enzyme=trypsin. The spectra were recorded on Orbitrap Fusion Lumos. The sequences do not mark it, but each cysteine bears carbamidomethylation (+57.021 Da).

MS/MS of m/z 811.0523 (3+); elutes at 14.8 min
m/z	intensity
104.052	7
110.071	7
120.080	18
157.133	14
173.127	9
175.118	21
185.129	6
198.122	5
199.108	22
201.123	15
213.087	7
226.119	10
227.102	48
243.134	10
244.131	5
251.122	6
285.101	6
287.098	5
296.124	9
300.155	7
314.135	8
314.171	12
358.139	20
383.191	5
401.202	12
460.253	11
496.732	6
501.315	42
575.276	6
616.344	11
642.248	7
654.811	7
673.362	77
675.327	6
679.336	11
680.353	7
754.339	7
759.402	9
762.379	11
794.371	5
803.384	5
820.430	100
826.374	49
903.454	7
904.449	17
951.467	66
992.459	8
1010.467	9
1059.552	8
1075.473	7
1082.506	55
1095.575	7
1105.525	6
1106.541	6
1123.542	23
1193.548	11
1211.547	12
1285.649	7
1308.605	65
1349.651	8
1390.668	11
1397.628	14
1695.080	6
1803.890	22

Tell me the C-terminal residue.
Arginine (R).

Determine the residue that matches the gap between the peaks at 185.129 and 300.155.
A difference of 115.026 is observed; it matches aspartate (D), residue mass 115.027.

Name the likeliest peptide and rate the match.
1. LADELHM[Oxidation]PSLPEMMFGDNVLR (prob. 99%)

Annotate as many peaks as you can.
104.052: immonium M, 110.071: immonium H, 120.080: immonium F, 157.133: a2, 173.127: internal SL-CO, 175.118: y1, 185.129: b2, 199.108: internal PE-CO, 201.123: internal SL, 227.102: internal PE, 243.134: internal EL, 285.101: internal HM[Oxidation], 287.098: internal GDN, 300.155: b3, 496.732: b9-H2O++, 501.315: y4, 616.344: y5, 654.811: y11++, 673.362: y6, 675.327: b12++, 679.336: b6, 762.379: b7-CH4SO, 794.371: y14-H2O++, 803.384: y14++, 820.430: y7, 826.374: b7, 951.467: y8, 992.459: b9-H2O, 1010.467: b9, 1059.552: b10-CH4SO, 1082.506: y9, 1105.525: b10-H2O, 1123.542: b10, 1193.548: y10-H2O, 1211.547: y10, 1285.649: b12-CH4SO, 1308.605: y11, 1349.651: b12

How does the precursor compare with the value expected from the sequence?
Against the calculated m/z of 811.0533, the error is -1.3 ppm.

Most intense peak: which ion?
m/z 820.430 is identified as y7, representing the last 7 residues (FGDNVLR), charge 1+.